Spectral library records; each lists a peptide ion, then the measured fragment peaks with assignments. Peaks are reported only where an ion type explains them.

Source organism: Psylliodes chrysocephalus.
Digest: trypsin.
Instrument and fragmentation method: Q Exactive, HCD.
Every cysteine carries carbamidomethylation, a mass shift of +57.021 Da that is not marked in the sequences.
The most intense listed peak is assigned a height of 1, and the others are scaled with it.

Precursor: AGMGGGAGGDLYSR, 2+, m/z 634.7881
• 104.053,1.00 "imm. M"
• 129.066,0.07 "b2"
• 161.074,0.09 "int(GM-CO)"
• 175.119,0.13 "y1"
• 186.087,0.06 "int(GGA)"
• 189.069,0.11 "int(GM)"
• 243.109,0.13 "int(GGGA)"
• 246.090,0.06 "int(GMG)"
• 260.107,0.11 "b3"
• 262.150,0.16 "y2"
• 317.128,0.14 "b4"
• 346.154,0.06 "a5"
• 374.150,0.06 "b5"
• 413.160,0.07 "b6-H2O"
• 425.209,0.17 "y3"
• 484.196,0.13 "b7-H2O"
• 496.233,0.05 "y11-H2O(2+)"
• 505.239,0.09 "y11(2+)"
• 538.298,0.24 "y4"
• 570.761,0.11 "y12(2+)"
• 590.266,0.06 "y13-H2O(2+)"
• 625.782,0.25 "parent-H2O(2+)"
• 653.320,0.09 "y5"
• 710.347,0.22 "y6"
• 767.367,0.99 "y7"
• 838.405,0.31 "y8"
• 895.425,0.41 "y9"
• 952.445,0.50 "y10"
• 1009.469,0.97 "y11"
Conf.: 0.99

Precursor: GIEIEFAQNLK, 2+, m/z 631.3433
• 101.071,0.04 "imm. Q"
• 102.055,0.12 "imm. E"
• 120.081,0.11 "imm. F"
• 129.102,0.10 "y1-H2O"
• 130.086,0.09 "y1-NH3"
• 143.118,1.00 "a2"
• 147.113,0.22 "y1"
• 171.113,0.85 "b2"
• 215.139,0.28 "int(IE-CO)"
• 225.123,0.10 "int(IE-H2O)"
• 243.109,0.02 "int(QN)"
• 243.134,0.17 "int(IE)"
• 260.196,0.09 "y2"
• 300.155,0.58 "b3"
• 314.146,0.05 "int(AQN)"
• 357.212,0.05 "y3-NH3"
• 374.240,0.18 "y3"
• 385.243,0.04 "a4"
• 413.240,0.04 "b4"
• 484.288,0.04 "y4-H2O"
• 485.275,0.08 "y4-NH3"
• 502.302,0.14 "y4"
• 573.335,0.30 "y5"
• 720.403,0.41 "y6"
• 831.440,0.06 "y7-H2O"
• 832.424,0.05 "y7-NH3"
• 849.447,0.52 "y7"
• 962.529,0.25 "y8"
• 1073.555,0.04 "y9-H2O"
• 1091.575,0.16 "y9"
Conf.: 0.99

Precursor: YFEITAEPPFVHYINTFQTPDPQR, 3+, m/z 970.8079
• 215.139,0.05 "int(IT)"
• 243.133,0.03 "int(EI)"
• 277.119,0.08 "int(FE)"
• 283.144,0.40 "a2"
• 302.134,0.02 "int(TAE)"
• 311.139,0.33 "b2"
• 342.180,0.03 "int(PPF)"
• 357.176,0.04 "y6(2+)"
• 390.202,0.04 "int(FEI)"
• 400.230,0.45 "y3"
• 412.186,0.03 "a3"
• 440.181,0.39 "b3"
• 441.251,0.05 "int(PPFV)"
• 525.270,0.04 "a4"
• 553.267,0.05 "b4"
• 578.313,0.04 "int(PPFVH)"
• 612.314,0.08 "y5"
• 654.309,0.03 "b5"
• 707.341,0.04 "b6-H2O"
• 713.360,0.06 "y6"
• 725.356,0.03 "b6"
• 741.373,0.03 "int(PPFVHY)"
• 808.897,0.04 "y13(2+)"
• 841.410,0.04 "y7"
• 854.424,0.03 "b14(2+)"
• 980.489,0.05 "y16(2+)"
• 988.486,0.04 "y8"
• 1020.008,0.04 "y17-H2O(2+)"
• 1020.505,0.06 "y17-NH3(2+)"
• 1029.016,1.00 "y17(2+)"
• 1084.530,0.10 "y18-H2O(2+)"
• 1089.536,0.04 "y9"
• 1093.535,0.04 "y18(2+)"
• 1129.061,0.10 "y19(2+)"
• 1179.587,0.25 "y20(2+)"
• 1203.573,0.08 "y10"
• 1236.131,0.09 "y21(2+)"
• 1292.132,0.02 "y22-NH3(2+)"
• 1300.653,0.07 "y22(2+)"
• 1316.656,0.08 "y11"
• 1479.724,0.10 "y12"
• 1616.781,0.13 "y13"
• 1715.833,0.02 "y14"
• 1959.950,0.05 "y16"
Conf.: 0.99

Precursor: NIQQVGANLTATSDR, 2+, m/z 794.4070
• 175.119,0.11 "y1"
• 200.139,0.51 "a2"
• 228.134,0.24 "b2"
• 242.149,0.04 "int(IQ)"
• 257.124,0.24 "int(QQ)"
• 290.147,0.02 "y2"
• 338.181,0.06 "b3-H2O"
• 339.166,0.10 "b3-NH3"
• 356.192,0.33 "b3"
• 377.178,0.06 "y3"
• 467.224,0.06 "b4-NH3"
• 478.225,0.10 "y4"
• 484.251,0.25 "b4"
• 549.260,0.16 "y5"
• 566.295,0.08 "b5-NH3"
• 583.319,0.10 "b5"
• 650.311,0.17 "y6"
• 671.839,0.24 "y13-H2O(2+)"
• 694.354,0.04 "b7-NH3"
• 763.393,0.10 "y7"
• 877.438,0.17 "y8"
• 948.472,0.11 "y9"
• 988.475,0.04 "y10-NH3"
• 1005.495,1.00 "y10"
• 1104.562,0.42 "y11"
• 1214.607,0.02 "y12-H2O"
• 1215.599,0.08 "y12-NH3"
• 1232.623,0.29 "y12"
• 1343.654,0.07 "y13-NH3"
• 1360.681,0.13 "y13"
Conf.: 0.99

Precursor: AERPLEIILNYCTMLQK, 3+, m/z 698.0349
• 147.113,0.18 "y1"
• 199.181,0.11 "int(II-CO)"
• 227.176,0.10 "int(II)"
• 228.134,0.30 "int(LN)"
• 257.161,0.08 "y2-H2O"
• 258.145,0.18 "y2-NH3"
• 275.171,0.10 "y2"
• 348.688,0.07 "b6(2+)"
• 388.256,0.15 "y3"
• 405.229,0.12 "b7(2+)"
• 461.773,0.10 "b8(2+)"
• 519.297,0.10 "y4"
• 620.346,0.17 "y5"
• 696.367,0.62 "b6"
• 780.373,0.33 "y6"
• 809.452,1.00 "b7"
• 922.537,0.74 "b8"
• 943.436,0.24 "y7"
• 1035.624,0.12 "b9"
• 1040.453,0.11 "y8-NH3"
• 1057.479,0.38 "y8"
• 1149.664,0.13 "b10"
• 1153.531,0.11 "y9-NH3"
• 1170.566,0.17 "y9"
Conf.: 0.99

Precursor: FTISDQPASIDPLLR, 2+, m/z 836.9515
• 120.081,0.23 "imm. F"
• 173.128,0.06 "int(IS-CO)"
• 175.119,0.14 "y1"
• 187.144,0.06 "int(TI-CO)"
• 201.124,0.13 "int(IS)"
• 215.140,0.06 "int(TI)"
• 221.129,0.13 "a2"
• 229.119,0.04 "int(ID)"
• 231.113,0.17 "b2-H2O"
• 244.093,0.06 "int(DQ)"
• 249.124,0.20 "b2"
• 288.202,0.05 "y2"
• 316.152,0.04 "int(ISD)"
• 331.124,0.08 "int(SDQ)"
• 344.196,0.21 "b3-H2O"
• 444.207,0.05 "int(ISDQ)"
• 449.239,0.06 "b4"
• 491.290,0.06 "y9(2+)"
• 498.340,0.75 "y4"
• 546.256,0.05 "b5-H2O"
• 564.266,0.07 "b5"
• 581.295,0.05 "int(PASIDP)"
• 613.370,0.10 "y5"
• 674.313,0.05 "b6-H2O"
• 692.331,0.06 "b6"
• 813.484,0.11 "y7"
• 884.523,0.08 "y8"
• 981.574,1.00 "y9"
• 1092.604,0.09 "y10-NH3"
• 1109.634,0.13 "y10"
• 1224.657,0.13 "y11"
• 1311.693,0.24 "y12"
Conf.: 0.99